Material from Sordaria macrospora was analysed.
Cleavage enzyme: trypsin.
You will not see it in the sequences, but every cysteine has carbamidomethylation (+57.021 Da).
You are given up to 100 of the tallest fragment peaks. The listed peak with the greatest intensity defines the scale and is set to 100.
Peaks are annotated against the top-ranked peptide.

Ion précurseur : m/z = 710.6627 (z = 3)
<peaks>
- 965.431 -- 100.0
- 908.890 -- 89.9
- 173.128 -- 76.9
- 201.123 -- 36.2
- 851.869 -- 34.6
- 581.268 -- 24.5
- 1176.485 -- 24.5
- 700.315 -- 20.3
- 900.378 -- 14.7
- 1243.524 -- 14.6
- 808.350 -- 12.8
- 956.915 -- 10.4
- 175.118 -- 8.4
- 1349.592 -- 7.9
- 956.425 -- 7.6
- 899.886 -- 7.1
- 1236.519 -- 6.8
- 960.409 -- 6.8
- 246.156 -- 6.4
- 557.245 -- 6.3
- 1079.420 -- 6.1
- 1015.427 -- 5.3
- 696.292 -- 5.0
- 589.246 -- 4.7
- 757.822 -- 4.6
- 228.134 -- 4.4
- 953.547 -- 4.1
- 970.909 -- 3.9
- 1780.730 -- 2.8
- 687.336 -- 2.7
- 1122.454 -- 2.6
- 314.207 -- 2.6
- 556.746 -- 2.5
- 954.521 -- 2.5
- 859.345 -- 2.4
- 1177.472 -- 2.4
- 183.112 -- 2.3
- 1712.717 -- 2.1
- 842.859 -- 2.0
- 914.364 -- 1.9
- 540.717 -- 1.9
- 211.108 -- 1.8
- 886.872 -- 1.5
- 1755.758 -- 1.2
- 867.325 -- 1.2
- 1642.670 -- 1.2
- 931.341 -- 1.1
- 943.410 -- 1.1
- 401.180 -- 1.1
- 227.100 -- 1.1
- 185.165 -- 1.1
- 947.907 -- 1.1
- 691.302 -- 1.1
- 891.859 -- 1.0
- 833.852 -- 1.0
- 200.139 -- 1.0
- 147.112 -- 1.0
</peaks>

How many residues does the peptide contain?
The peptide is 18 residues long.

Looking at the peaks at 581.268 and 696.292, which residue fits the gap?
Subtraction gives 115.024, which matches the residue mass of aspartate (D) (115.027).

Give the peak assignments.
y1 +R at 175.118; y4 +YNE at 581.268; y5 +D at 696.292; y7 +TY at 960.409; y10 +PGE at 1243.524; y11++ +R at 700.315; y12++ +D at 757.822; y13++ +T at 808.350; y14++ +S at 851.869; y15++ +N at 908.890; y16++ +I at 965.431; b2 +TV at 201.123; b3 +I at 314.207; y3-NH3 at 401.180; y14-H2O++ at 842.859; y15-H2O++ at 899.886; y15-NH3++ at 900.378; y16-H2O++ at 956.425; y16-NH3++ at 956.915; b2-H2O at 183.112; a2 at 173.128; int(IN-CO) at 200.139; int(IN) at 228.134

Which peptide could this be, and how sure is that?
TVINSTDRPGETYDYNER
Probability correct: 99%

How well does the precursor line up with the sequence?
Expected m/z 710.6627; deviation +0.1 ppm.

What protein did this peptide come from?
nitric oxide dioxygenase (SMACR_04993, A0A8S9A2Z9), residues 337 to 354.

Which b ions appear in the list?
b2 and b3.

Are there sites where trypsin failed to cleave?
Zero.